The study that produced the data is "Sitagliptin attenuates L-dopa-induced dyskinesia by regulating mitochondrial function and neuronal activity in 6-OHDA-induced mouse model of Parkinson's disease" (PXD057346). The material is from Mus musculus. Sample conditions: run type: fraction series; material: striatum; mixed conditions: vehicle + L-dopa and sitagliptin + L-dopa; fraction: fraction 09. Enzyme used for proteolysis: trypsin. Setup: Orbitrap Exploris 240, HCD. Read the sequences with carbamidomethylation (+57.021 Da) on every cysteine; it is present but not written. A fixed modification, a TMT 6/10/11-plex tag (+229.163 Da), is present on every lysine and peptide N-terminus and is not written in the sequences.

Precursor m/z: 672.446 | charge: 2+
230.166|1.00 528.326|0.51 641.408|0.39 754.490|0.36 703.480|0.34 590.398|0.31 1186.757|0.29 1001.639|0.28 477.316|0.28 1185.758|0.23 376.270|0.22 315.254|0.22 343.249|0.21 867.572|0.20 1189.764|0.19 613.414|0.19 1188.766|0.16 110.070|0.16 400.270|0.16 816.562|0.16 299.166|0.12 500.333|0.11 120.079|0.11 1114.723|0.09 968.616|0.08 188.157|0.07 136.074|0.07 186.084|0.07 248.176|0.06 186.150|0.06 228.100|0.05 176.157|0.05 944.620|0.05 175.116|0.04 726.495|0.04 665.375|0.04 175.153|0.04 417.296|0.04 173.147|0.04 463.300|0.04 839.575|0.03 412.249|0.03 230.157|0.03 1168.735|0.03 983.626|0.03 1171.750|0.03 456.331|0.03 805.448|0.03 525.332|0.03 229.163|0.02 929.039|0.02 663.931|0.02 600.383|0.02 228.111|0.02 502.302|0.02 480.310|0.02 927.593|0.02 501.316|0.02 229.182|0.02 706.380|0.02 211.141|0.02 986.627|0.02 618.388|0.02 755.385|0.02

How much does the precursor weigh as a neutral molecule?
Using (m/z − 1.00728) × 2, the mass is 1342.877 Da.

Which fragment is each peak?
376.27 y1 +K | 477.32 y2 +T | 590.40 y3 +L | 703.48 y4 +L | 816.56 y5 +I | 944.62 y6 +Q | 1001.64 y7 +G | 343.25 b1 +I | 400.27 b2 +G | 528.33 b3 +Q | 641.41 b4 +I | 754.49 b5 +L | 867.57 b6 +L | 968.62 b7 +T | 927.59 y6-NH3 | 983.63 y7-H2O | 315.25 a1 | 500.33 a3 | 613.41 a4 | 726.50 a5 | 839.58 a6 | 663.93 p-NH3^2 | 186.08 internal GQ | 299.17 internal GQI | 412.25 internal GQIL | 230.17 whole tag

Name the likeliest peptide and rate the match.
1. IGQILLTK (confidence 99%)

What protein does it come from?
Nuclear receptor coactivator 6 (Ncoa6, Q9JL19), residues 1826 to 1833; it is shared, with other genes numbering 1.

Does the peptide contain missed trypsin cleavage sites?
There are none.

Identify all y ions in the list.
y1, y2, y3, y4, y5, y6 and y7.

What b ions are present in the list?
b1, b2, b3, b4, b5, b6 and b7.